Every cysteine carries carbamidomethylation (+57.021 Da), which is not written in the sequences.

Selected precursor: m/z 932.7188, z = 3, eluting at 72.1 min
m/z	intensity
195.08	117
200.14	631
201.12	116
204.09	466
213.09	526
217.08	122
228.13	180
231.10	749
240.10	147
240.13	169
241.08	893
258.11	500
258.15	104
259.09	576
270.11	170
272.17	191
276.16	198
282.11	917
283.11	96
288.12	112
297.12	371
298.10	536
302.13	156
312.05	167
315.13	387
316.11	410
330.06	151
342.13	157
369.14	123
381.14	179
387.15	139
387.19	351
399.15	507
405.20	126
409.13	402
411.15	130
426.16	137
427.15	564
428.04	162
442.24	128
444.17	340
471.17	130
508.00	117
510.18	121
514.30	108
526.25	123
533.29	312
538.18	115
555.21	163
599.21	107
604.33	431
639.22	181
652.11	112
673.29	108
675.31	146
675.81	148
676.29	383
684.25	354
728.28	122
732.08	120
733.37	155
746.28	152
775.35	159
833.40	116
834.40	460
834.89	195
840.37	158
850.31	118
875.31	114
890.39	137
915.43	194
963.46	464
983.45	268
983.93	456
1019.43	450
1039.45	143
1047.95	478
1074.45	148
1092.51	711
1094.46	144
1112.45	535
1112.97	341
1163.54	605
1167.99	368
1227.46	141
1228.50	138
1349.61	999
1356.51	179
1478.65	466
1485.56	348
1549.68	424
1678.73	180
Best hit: EEGEQEEGETEAEGEAEETEAKEEK (prob. 99%)
Mods: none
Molecular formula: C110H170N28O57
Calculated mass: 2795.1265 Da
Protein match: Neurofilament medium polypeptide (NEFM, F6XT64)
Position in protein: 565-589
Protein's organism: Macaca mulatta
Ion assignments:
int(AK) 200.14
a2 231.10
int(EQ-H2O) 240.10
b2-H2O 241.08
int(EQ) 258.11
y2-H2O 258.15
b2 259.09
y2 276.16
a3 288.12
int(GEQ-H2O) 297.12
b3-H2O 298.10
int(TEA) 302.13
int(GEQ) 315.13
b3 316.11
y3-H2O 387.19
y3 405.20
b4-H2O 427.15
int(EGEQ) 444.17
y4 533.29
b5-H2O 555.21
y5 604.33
y12^2 675.31
y12^2+i 675.81
b6-H2O 684.25
y6 733.37
y14^2 775.35
y16^2 890.39
y8 963.46
y19^2 1047.95
y9 1092.51
y20^2 1112.45
y10 1163.54
y21-NH3^2 1167.99
y12 1349.61
y13 1478.65
y14 1549.68
y15 1678.73

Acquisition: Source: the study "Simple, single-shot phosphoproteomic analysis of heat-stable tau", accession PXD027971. Species in the dataset: Macaca mulatta and Rattus norvegicus. Conditions of this sample: material: dorsolateral prefrontal cortex; time: 28.6 years of age; age group: aged; extract: heat-stable fraction, TiO2 phosphopeptide enrichment. Digestion: trypsin. Spectrometer: Q Exactive.